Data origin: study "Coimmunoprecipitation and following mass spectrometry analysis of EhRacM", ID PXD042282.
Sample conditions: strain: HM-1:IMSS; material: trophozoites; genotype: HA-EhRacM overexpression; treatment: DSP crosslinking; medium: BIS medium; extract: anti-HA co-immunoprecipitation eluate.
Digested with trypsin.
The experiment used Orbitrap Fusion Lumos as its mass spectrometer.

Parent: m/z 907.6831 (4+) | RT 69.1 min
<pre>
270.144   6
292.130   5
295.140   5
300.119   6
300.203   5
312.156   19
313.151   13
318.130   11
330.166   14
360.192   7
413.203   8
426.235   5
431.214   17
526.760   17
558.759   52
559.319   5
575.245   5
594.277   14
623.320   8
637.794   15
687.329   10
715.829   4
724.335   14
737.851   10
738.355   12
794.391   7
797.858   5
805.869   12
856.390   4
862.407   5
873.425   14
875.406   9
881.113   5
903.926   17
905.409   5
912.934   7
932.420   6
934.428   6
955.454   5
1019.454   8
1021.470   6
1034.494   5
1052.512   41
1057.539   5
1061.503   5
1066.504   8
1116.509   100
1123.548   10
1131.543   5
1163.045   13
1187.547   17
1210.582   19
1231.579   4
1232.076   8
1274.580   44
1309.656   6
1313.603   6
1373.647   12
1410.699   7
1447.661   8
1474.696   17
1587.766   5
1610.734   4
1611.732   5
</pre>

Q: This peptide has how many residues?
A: A total of 32 residues.

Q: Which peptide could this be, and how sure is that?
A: LTDTPNTLFYHPADYQYLTVSAPSGHDM[Oxidation]STIR
Confidence: 99%

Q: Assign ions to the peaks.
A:
623.32 y5+
875.41 y7+ +HD
932.42 y8+ +G
1019.45 y9+ +S
1116.51 y10+ +P
558.76 y10++
1187.55 y11+ +A
594.28 y11++
1274.58 y12+ +S
637.79 y12++
1373.65 y13+ +V
687.33 y13++
1474.70 y14+ +T
737.85 y14++
1587.77 y15+ +L
794.39 y15++
1163.05 y21++
1231.58 y22++ +H
1066.50 y28+++
330.17 b3+ +LTD
431.21 b4+ +T
559.32 y5-CH4SO+
955.45 y9-CH4SO+
1052.51 y10-CH4SO+
526.76 y10-CH4SO++
1123.55 y11-CH4SO+
1210.58 y12-CH4SO+
1309.66 y13-CH4SO+
1410.70 y14-CH4SO+
312.16 b3-H2O+
413.20 b4-H2O+
1611.73 b29-NH3++
292.13 internal YQ
295.14 internal TPN-H2O
300.12 internal TDT-H2O
313.15 internal TPN
318.13 internal TDT
426.24 internal PNTL
575.25 internal PADYQ
738.36 y14++ M+1
1232.08 y22++ M+1

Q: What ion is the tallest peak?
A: Identity of m/z 1116.509: y10+ - the last 10 residues (PSGHDMSTIR), charge 1+.

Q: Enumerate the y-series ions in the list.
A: y5, y7, y8, y9, y10, y11, y12, y13, y14, y15, y21, y22 and y28.

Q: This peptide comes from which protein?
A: 4-alpha-glucanotransferase (EHI_148560, C4LT26), residues 751 to 782.

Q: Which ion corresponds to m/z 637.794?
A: m/z 637.794 is identified as y12++, representing the last 12 residues (SAPSGHDMSTIR), charge 2+.